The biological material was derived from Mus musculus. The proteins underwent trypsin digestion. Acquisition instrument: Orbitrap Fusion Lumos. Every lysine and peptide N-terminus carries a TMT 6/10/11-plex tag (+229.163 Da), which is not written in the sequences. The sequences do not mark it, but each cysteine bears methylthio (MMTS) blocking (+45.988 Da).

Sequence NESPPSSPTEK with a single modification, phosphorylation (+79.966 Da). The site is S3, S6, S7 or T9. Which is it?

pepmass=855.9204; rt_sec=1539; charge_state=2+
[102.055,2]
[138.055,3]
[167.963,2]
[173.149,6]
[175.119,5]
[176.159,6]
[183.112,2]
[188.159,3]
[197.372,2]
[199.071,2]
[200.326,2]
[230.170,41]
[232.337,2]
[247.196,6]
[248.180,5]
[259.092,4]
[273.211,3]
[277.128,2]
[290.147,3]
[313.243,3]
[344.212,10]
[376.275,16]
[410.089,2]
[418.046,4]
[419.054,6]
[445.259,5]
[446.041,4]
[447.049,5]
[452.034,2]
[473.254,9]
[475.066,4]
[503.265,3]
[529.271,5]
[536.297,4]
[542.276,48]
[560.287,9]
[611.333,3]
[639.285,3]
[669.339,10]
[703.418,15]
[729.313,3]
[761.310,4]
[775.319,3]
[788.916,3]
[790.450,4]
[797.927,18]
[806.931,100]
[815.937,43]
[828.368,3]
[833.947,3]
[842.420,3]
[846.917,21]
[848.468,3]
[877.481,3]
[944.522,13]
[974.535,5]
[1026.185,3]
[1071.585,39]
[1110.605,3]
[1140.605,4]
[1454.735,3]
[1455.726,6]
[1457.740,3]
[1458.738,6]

With the modification at S3, the peptide reads NES[+79.9663]PPSSPTEK. The observation of y8++ at 536.297, y7 at 974.535 and y8 at 1071.585 is consistent with S3 and inconsistent with S6. Fits S3, not S7: y5 at 790.450, y7 at 974.535 and y8 at 1071.585. S3, not T9, is consistent with y4 at 703.418, y7 at 974.535 and y8 at 1071.585.

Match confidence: 99%
Matched peaks: 376.275 y1 +K, 703.418 y4 +PTE, 790.450 y5 +S, 877.481 y6 +S, 974.535 y7 +P, 1071.585 y8 +P, 536.297 y8++, 344.212 b1 +N, 473.254 b2 +E, 1140.605 y9-H3PO4, 542.276 b3-H3PO4, 445.259 a2, 806.931 parent-H3PO4++, 846.917 parent-H2O++, 102.055 Imm-E, 230.170 tag ion